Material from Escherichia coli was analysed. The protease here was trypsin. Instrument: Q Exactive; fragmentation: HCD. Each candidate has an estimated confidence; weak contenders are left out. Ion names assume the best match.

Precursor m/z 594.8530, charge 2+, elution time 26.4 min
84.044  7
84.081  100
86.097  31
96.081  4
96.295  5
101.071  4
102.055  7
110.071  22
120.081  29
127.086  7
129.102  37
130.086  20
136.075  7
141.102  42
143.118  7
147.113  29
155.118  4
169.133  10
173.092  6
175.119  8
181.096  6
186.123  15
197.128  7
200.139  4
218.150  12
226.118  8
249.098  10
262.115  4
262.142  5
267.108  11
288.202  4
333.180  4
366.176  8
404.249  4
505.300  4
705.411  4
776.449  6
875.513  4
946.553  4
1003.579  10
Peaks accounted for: 84.081 [imm. K-NH3], 86.097 [imm. L/I], 129.102 [y1-H2O+], 130.086 [y1-NH3+], 147.113 [y1+], 186.123 [b1+], 200.139 [y2-H2O+], 218.150 [y2+], 226.118 [b2-NH3+], 404.249 [y4+], 505.300 [y5+], 705.411 [y7+], 776.449 [y8+], 875.513 [y9+], 946.553 [y10+], 1003.579 [y11+]
Sequence: (cam)-KGAVASLTSVAK
How sure: favoured
Alternative assignments: K(cam)GAVASLTSVAK, outside chance
The site of the modification is ambiguous.